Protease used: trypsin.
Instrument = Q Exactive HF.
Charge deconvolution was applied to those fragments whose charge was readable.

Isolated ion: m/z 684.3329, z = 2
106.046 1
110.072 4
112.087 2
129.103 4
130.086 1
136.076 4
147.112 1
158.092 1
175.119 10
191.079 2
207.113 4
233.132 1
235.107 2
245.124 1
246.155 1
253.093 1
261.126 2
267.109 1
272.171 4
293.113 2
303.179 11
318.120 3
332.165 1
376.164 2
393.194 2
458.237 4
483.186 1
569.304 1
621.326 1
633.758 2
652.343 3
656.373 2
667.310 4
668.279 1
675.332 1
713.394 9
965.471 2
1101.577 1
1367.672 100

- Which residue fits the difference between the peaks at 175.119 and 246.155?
  Gap 71.036: alanine (A), residue mass 71.037.

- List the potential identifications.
  M[+15.9949]LAAHDPELQAR
Posterior probability: 90%

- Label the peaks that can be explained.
  - 110.072: imm(H)
- 112.087: imm(R-17)
- 158.092: y1-17
- 175.119: y1
- 233.132: a2
- 246.155: y2
- 261.126: b2
- 332.165: b3
- 652.343: precursor-64^2+
- 675.332: precursor-18^2+
- 713.394: y6
- 965.471: y8
- 1367.672: precursor

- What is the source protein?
  N5-carboxyaminoimidazole ribonucleotide mutase (purE, A0ABY3Z507), residues 133 to 144.

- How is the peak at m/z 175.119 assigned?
  m/z 175.119 is due to y1, that is, the last residue (R), charge 1+.

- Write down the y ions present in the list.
  y1, y2, y6 and y8.

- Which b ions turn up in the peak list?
  b2 and b3.